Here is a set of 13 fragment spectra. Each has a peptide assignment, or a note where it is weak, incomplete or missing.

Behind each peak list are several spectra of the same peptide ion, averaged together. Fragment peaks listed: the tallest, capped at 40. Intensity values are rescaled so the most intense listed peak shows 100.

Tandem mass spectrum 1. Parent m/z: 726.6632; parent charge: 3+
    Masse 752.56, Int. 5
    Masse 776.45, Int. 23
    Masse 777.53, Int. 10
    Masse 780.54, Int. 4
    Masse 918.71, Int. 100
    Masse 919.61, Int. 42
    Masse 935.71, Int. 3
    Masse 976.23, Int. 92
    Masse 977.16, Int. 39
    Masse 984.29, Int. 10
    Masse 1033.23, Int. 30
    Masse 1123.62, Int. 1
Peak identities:
  776.45 y6+
  918.71 y14++
  976.23 y15++
  1033.23 y16++
  752.56 b12++
  984.29 y16-H3PO4++
  777.53 y6+ isotope
Candidate sequences:
1) INDPYDYLKS(+79.97)ITNQEER: 50%
2) INDPY(+79.97)DYLKSITNQEER: 20%
3) INDPYDY(+79.97)LKSITNQEER: 15%

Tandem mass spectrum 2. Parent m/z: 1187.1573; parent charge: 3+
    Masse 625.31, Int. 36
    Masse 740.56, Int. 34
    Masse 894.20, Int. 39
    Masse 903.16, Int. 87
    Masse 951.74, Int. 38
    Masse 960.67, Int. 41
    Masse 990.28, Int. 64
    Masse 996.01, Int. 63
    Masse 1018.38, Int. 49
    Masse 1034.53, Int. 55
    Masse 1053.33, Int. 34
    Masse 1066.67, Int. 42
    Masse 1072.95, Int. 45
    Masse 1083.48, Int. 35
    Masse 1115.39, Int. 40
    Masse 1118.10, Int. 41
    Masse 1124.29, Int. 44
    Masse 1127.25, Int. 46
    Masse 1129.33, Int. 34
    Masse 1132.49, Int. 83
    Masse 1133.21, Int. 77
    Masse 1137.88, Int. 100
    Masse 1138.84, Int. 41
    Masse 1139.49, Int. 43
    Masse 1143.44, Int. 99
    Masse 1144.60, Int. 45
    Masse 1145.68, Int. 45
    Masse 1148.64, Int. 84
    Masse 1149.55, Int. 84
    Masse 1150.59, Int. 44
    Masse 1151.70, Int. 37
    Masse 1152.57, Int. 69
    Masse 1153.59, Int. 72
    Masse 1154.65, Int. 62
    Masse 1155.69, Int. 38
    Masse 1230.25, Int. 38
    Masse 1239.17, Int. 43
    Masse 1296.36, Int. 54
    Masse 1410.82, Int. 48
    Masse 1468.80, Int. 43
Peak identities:
  625.31 y5+
  740.56 y6+
  1083.48 y9+
  903.16 y15++
  960.67 y16++
  1018.38 y17++
  1132.49 y19++
  996.01 y25+++
  1053.33 b9+
  1239.17 b21++
  1410.82 b24++
  1296.36 b22++ or b11+
Candidate sequences:
1) DNDDDHNNIKDNDDDHNNIKDNNDDHNNIK: 90%
Elemental formula: C138H207N49O63

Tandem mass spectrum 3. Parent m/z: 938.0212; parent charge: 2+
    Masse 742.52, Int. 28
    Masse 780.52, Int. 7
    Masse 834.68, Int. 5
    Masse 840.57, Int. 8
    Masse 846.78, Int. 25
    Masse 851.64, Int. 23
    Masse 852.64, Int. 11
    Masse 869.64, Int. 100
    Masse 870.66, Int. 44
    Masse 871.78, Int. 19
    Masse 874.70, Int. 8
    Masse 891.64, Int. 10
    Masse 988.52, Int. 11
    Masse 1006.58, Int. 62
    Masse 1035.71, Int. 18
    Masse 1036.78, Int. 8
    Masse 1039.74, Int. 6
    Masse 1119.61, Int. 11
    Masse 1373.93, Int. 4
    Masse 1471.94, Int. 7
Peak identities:
  742.52 y6+
  1006.58 y8+
  1119.61 y9+
  869.64 b8+
  1471.94 b13+
  988.52 y8-H2O+
  851.64 b8-H2O+
  1035.71 b10-H3PO4+
  1373.93 b13-H3PO4+
  852.64 b8-H2O+ isotope
  870.66 b8+ isotope
  1036.78 b10-H3PO4+ isotope
Candidate sequences:
1) IVTSLNKIPS(+79.97)PLKEQK: 90%
Elemental formula: C81H144N21O27P

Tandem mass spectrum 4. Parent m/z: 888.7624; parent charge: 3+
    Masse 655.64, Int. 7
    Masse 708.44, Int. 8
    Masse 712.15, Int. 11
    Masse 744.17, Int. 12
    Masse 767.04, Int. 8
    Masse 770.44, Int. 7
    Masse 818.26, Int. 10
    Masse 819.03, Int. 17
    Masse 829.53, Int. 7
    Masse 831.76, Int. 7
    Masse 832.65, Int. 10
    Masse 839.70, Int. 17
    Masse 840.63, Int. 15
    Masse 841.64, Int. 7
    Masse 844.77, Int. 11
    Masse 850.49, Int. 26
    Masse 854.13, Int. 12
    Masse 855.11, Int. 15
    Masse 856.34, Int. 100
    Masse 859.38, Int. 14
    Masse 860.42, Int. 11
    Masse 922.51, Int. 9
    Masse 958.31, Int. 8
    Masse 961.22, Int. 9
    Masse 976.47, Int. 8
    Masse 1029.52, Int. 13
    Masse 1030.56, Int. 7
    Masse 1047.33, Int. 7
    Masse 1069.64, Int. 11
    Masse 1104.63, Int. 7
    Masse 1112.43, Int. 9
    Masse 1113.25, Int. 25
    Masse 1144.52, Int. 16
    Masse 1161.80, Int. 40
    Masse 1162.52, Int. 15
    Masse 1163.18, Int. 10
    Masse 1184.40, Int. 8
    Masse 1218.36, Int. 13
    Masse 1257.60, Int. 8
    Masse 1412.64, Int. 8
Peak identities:
  744.17 y6+
  859.38 y7+
  1029.52 y9+
  1144.52 y10+
  1257.60 y11+
  1113.25 y19++
  1161.80 y20++
  1218.36 y21++
  818.26 b14++
  961.22 b17++
  655.64 b12-H3PO4++
  712.15 b13-H3PO4++
  856.34 precursor-H3PO4+++
  1030.56 y9+ isotope
Candidate sequences:
1) TKIPITKTDS(+79.97)EILDGLDYSEMSK: 40%
2) TKIPIT(+79.97)KTDSEILDGLDYSEMSK: 25%
3) TKIPITKT(+79.97)DSEILDGLDYSEMSK: 20%

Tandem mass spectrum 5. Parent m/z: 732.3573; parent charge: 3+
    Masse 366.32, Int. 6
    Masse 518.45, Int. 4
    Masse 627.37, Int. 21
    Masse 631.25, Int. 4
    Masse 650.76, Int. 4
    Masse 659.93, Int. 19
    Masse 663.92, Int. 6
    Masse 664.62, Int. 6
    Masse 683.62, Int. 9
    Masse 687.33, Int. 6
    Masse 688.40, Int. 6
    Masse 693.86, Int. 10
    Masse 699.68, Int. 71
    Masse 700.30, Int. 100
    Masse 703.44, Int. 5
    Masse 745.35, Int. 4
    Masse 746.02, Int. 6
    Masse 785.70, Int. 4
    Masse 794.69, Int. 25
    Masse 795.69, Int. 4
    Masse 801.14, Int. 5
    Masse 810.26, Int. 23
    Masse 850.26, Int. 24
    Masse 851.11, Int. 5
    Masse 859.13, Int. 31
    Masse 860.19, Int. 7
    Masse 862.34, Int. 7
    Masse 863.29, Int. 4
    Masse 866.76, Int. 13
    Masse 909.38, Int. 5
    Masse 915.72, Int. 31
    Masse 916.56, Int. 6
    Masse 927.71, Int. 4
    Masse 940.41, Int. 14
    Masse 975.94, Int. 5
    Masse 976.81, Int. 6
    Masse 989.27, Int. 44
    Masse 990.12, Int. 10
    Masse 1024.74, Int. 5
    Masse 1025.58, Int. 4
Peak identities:
  687.33 y6+
  631.25 y11++
  794.69 y13++
  859.13 y14++
  915.72 y15++
  989.27 y16++
  659.93 y16+++
  366.32 b3+
  518.45 y10-H3PO4++
  663.92 y12-H3PO4++
  745.35 y13-H3PO4++
  810.26 y14-H3PO4++
  866.76 y15-H3PO4++
  940.41 y16-H3PO4++
  683.62 y17+++ or b17+++
  850.26 y14-H2O++ or y14-NH3++
  699.68 precursor-H3PO4+++
Candidate sequences:
1) FAFIEYYKAS(+79.97)HALNALEK: 98%
Elemental formula: C101H148N23O30P

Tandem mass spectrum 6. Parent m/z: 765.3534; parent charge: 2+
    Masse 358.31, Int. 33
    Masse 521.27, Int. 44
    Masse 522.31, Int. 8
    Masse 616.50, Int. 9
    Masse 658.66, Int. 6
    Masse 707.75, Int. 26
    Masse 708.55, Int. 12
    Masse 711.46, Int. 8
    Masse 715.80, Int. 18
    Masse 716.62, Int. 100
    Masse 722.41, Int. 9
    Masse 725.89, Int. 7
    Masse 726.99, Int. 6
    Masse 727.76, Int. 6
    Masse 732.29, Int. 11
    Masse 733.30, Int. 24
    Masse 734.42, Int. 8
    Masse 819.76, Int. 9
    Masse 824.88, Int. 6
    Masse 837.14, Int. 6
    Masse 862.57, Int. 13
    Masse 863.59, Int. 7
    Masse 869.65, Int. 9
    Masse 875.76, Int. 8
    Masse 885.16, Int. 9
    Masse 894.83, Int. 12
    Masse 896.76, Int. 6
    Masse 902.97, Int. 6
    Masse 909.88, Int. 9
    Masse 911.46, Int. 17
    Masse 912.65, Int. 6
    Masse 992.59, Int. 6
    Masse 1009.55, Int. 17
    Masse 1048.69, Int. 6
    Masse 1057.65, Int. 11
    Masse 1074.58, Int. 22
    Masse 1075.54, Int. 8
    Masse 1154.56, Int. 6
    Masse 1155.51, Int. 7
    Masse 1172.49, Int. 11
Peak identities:
  358.31 y3+
  521.27 y4+
  862.57 y7+
  1048.69 y9+
  1009.55 b9+
  1172.49 b10+
  911.46 b9-H3PO4+
  992.59 b9-NH3+
  1074.58 b10-H3PO4+
  1154.56 b10-H2O+
  1155.51 b10-NH3+
  616.50 y5-H2O+ or y11-H2O++
  716.62 precursor-H3PO4++
  522.31 y4+ isotope
  863.59 y7+ isotope
  912.65 b9-H3PO4+ isotope
  1075.54 b10-H3PO4+ isotope
Candidate sequences:
1) S(+79.97)ISNSVNNIYPNK: 40%
2) SIS(+79.97)NSVNNIYPNK: 35%
3) SISNS(+79.97)VNNIYPNK: 10%

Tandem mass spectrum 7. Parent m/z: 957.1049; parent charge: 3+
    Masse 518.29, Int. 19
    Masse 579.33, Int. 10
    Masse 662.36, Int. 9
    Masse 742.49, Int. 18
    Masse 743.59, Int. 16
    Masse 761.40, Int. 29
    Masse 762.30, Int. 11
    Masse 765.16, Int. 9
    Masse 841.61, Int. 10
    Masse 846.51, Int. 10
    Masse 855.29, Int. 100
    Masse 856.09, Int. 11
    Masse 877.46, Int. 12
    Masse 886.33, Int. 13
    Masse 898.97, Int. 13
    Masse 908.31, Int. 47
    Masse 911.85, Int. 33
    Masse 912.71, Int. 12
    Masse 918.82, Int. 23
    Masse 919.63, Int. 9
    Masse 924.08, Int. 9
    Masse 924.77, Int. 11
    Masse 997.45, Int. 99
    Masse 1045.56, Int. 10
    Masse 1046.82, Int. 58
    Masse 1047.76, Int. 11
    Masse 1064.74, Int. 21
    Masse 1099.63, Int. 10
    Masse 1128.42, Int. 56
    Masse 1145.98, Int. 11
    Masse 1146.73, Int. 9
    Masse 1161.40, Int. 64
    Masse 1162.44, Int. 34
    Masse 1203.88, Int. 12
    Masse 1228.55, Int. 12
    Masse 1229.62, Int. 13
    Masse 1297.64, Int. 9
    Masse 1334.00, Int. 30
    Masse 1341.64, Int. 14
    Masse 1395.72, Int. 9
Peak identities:
  579.33 y5+
  742.49 y6+
  1099.63 y9+
  1228.55 y10+
  1341.64 y11+
  855.29 y15++
  911.85 y16++
  997.45 y18++
  1046.82 y19++
  1161.40 b10+
  765.16 b14++
  886.33 b16++
  1064.74 b19++
  1145.98 b20++
  1203.88 b21++
  1334.00 b23++
  1162.44 b10+ isotope
Candidate sequences:
1) SSSC(+57.02)IY(+79.97)VGNLPGNVIEEEVYDLFGK: 30%
2) SSS(+79.97)C(+57.02)IYVGNLPGNVIEEEVYDLFGK: 25%
3) SS(+79.97)SC(+57.02)IYVGNLPGNVIEEEVYDLFGK: 20%
4) S(+79.97)SSC(+57.02)IYVGNLPGNVIEEEVYDLFGK: 10%

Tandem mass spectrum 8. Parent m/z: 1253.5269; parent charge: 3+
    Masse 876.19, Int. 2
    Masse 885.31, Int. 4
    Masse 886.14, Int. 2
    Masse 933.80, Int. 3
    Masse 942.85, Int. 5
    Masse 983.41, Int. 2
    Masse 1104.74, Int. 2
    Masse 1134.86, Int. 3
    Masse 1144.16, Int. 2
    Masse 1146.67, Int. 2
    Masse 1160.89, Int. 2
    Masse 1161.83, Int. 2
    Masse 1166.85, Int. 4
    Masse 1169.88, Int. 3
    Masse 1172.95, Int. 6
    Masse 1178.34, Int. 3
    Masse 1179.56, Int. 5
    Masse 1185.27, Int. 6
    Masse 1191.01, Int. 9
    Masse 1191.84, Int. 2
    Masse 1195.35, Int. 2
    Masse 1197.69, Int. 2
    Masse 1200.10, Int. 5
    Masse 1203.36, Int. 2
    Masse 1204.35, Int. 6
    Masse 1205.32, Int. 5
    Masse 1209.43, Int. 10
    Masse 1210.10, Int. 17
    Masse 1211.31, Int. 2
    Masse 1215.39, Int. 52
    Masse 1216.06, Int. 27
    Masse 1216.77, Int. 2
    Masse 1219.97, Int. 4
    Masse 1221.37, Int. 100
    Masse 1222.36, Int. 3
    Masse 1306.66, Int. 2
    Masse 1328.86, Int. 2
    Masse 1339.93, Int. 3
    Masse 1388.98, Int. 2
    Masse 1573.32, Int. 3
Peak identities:
  983.41 b8+
Candidate sequences:
1) (+42.01)-SNNHNNFIYC(+57.02)S(+79.97)GTEDDHVNNAETGGKEDEKLK: 30%
2) (+42.01)-SNNHNNFIYC(+57.02)SGT(+79.97)EDDHVNNAETGGKEDEKLK: 15%
3) (+42.01)-SNNHNNFIYC(+57.02)SGTEDDHVNNAET(+79.97)GGKEDEKLK: 10%

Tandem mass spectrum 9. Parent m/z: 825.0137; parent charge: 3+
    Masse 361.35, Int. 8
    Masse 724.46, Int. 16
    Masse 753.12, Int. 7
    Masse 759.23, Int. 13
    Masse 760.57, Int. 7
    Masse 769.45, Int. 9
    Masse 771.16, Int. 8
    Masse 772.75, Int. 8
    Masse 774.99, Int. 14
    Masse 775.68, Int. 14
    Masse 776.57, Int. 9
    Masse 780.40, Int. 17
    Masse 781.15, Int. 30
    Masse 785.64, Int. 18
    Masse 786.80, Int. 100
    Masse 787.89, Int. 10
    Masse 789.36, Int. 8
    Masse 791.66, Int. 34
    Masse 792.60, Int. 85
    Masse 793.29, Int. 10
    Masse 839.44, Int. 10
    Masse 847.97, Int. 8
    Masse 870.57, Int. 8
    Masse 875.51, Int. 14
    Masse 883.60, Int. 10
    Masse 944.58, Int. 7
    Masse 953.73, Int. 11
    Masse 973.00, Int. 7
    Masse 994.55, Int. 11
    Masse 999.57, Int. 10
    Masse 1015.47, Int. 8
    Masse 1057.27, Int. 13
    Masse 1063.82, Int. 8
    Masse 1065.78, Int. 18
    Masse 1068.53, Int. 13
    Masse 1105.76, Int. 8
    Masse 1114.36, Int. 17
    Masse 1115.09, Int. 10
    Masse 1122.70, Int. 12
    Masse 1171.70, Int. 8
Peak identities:
  361.35 y3+
  724.46 y6+
  839.44 y7+
  1068.53 y9+
  1063.82 y17++
  1114.36 y18++
  1171.70 y19++
  994.55 b8+
  875.51 b14++
  1057.27 b17++
  1065.78 y18-H3PO4++
  1122.70 y19-H3PO4++
  792.60 precursor-H3PO4+++
Candidate sequences:
1) MNTSFHIYS(+79.97)EDDNDSYITLK: 75%
2) MNTS(+79.97)FHIYSEDDNDSYITLK: 15%

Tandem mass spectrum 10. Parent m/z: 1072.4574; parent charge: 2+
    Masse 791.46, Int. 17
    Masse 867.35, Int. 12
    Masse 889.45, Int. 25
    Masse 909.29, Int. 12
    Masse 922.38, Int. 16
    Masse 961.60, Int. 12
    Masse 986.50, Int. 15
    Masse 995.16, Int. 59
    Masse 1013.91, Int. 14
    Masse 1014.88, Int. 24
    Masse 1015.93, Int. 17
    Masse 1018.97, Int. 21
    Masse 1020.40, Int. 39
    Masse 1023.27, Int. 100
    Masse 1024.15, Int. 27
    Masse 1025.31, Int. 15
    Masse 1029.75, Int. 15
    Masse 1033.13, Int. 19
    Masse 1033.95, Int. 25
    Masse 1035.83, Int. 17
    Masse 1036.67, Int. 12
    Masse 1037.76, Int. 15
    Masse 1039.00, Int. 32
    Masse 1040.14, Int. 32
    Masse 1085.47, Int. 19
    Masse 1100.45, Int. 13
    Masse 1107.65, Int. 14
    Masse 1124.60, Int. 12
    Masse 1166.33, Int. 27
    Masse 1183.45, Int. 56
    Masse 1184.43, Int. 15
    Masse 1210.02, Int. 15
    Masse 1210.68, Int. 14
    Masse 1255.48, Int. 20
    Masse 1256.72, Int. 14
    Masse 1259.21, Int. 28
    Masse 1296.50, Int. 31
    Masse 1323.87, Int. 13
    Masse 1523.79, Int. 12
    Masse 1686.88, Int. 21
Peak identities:
  889.45 y7+
  1020.40 y8+
  1183.45 y9+
  1296.50 y10+
  1523.79 y12+
  1686.88 y13+
  961.60 b8+
  1124.60 b9+
  1255.48 b10+
  791.46 y7-H3PO4+
  922.38 y8-H3PO4+
  1085.47 y9-H3PO4+
  1166.33 y9-NH3+
  1107.65 b9-NH3+
  1023.27 precursor-H3PO4++
  1184.43 y9+ isotope
Candidate sequences:
1) NETIYNLLYMSDS(+79.97)MQNK: 70%
2) NETIYNLLYMS(+79.97)DSMQNK: 15%

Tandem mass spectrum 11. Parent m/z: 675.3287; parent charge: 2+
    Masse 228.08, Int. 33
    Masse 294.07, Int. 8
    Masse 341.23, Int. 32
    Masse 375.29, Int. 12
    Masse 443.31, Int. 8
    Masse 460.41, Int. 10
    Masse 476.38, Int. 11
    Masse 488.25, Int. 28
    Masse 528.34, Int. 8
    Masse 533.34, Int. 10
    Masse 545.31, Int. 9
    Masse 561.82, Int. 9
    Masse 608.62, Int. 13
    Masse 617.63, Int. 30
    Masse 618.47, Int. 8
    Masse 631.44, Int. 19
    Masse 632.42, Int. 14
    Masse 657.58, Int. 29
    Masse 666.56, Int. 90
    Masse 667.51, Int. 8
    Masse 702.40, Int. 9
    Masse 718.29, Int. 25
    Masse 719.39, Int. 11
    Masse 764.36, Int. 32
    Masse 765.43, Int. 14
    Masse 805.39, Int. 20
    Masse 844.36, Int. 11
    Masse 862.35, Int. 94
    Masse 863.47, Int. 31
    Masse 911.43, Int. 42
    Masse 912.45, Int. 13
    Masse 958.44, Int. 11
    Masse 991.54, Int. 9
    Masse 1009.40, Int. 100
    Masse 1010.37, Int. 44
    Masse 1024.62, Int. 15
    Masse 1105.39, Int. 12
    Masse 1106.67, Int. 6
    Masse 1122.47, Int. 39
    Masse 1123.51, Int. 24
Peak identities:
  294.07 y2+
  631.44 y5+
  718.29 y6+
  805.39 y7+
  862.35 y8+
  1009.40 y9+
  1122.47 y10+
  561.82 y10++
  228.08 b2+
  341.23 b3+
  488.25 b4+
  545.31 b5+
  719.39 b7+
  476.38 y4-H3PO4+
  533.34 y5-H3PO4+
  764.36 y8-H3PO4+
  844.36 y8-H2O+
  911.43 y9-H3PO4+
  1024.62 y10-H3PO4+
  528.34 b5-NH3+
  702.40 b7-NH3+
  958.44 b10-H3PO4+
  666.56 precursor-H2O++
  765.43 y8-H3PO4+ isotope
  863.47 y8+ isotope
  912.45 y9-H3PO4+ isotope
  1010.37 y9+ isotope
  1123.51 y10+ isotope
Candidate sequences:
1) INIFGSSGS(+79.97)LFK: 98%
Elemental formula: C59H93N14O20P

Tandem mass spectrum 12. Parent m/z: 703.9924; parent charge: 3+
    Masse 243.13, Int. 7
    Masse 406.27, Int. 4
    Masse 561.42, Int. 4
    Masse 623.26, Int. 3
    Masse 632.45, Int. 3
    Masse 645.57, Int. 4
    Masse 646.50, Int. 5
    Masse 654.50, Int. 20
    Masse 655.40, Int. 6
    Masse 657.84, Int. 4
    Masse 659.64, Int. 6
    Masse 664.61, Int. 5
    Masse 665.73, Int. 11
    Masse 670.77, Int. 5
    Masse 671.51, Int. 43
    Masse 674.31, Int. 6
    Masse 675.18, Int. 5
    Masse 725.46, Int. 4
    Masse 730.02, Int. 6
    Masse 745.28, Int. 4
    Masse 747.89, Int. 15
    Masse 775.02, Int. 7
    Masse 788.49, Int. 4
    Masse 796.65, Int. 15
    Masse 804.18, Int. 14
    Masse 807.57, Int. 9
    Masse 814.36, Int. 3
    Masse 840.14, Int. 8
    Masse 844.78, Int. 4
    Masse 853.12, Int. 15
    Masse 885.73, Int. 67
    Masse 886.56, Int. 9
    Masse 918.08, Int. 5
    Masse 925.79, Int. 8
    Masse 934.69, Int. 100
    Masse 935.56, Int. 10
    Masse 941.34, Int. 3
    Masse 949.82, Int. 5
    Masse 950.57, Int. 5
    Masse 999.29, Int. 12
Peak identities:
  657.84 y10++
  796.65 y12++
  853.12 y13++
  934.69 y14++
  999.29 y15++
  243.13 b2+
  406.27 b3+
  725.46 b11++
  918.08 b14++
  885.73 y14-H3PO4++
  804.18 y13-H3PO4++ or b13-H3PO4++
  671.51 precursor-H3PO4+++
Candidate sequences:
1) IEYINYS(+79.97)DEEIKKEEK: 85%
2) IEYINY(+79.97)SDEEIKKEEK: 5%
Elemental formula: C90H141N20O36P

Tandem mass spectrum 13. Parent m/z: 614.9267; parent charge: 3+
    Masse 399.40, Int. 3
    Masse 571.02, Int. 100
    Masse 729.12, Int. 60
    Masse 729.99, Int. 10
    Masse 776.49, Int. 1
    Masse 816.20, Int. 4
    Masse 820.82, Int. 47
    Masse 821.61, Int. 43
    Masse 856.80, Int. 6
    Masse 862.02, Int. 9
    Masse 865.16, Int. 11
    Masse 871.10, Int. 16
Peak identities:
  729.12 y11++
  865.16 y14++
  816.20 y14-H3PO4++
Candidate sequences:
1) NANSSFES(+79.97)EHEDLKR: 25%
2) NANSS(+79.97)FESEHEDLKR: 20%
3) NANS(+79.97)SFESEHEDLKR: 15%

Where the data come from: Material from Plasmodium falciparum was analysed. The fragmentation method was CID. MS2 resolution: low (0.5 m/z tolerance).